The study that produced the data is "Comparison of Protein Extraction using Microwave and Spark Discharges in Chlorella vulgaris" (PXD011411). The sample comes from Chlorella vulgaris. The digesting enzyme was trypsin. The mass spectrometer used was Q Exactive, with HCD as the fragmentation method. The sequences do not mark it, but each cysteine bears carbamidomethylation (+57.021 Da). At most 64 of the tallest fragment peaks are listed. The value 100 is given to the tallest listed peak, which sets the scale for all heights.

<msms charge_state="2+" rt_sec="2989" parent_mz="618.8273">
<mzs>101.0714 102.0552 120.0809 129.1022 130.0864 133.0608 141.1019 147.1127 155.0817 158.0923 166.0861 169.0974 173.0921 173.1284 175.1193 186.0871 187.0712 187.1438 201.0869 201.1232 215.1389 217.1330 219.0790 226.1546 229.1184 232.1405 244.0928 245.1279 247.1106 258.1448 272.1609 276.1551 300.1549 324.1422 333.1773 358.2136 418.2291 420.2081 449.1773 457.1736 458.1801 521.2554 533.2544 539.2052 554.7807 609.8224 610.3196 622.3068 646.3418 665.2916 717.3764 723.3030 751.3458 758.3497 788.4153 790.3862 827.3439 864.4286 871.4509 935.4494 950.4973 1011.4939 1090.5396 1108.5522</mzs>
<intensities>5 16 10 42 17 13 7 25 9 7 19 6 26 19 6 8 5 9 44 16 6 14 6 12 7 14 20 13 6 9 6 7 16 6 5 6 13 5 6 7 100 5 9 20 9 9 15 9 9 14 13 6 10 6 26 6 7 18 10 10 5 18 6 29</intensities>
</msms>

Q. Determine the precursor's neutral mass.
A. The value is 1235.640 Da, the product of (m/z − 1.00728) and 2.

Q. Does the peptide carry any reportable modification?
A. No modification to report.

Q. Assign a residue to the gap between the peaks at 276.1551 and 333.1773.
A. For a gap of 57.0222, the match is glycine (G), with residue mass 57.0215.

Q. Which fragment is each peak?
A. y1 = 147.1127 | y2 = 276.1551 | y3 = 333.1773 | y4 = 420.2081 | y5 = 521.2554 | y6 = 622.3068 | y7 = 751.3458 | y8 = 864.4286 | y9 = 1011.4939 | y10 = 1108.5522 | y10(2+) = 554.7807 | b2 = 226.1546 | b10 = 1090.5396 | y1-18 = 129.1022 | y1-17 = 130.0864 | y2-18 = 258.1448 | precursor-18(2+) = 609.8224 | internal PFL = 358.2136 | imm(E) = 102.0552 | imm(F) = 120.0809

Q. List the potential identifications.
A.
1. KPFLETTSGEK [99%]
Probably co-isolated: AEVM[+15.9949]AALDAAEK (2+), giving b2 = 201.0869 | b3 = 300.1549 | y4 = 418.2291 | y5 = 533.2544 | y6 = 646.3418 | y7 = 717.3764 | y8 = 788.4153 | y9 = 935.4494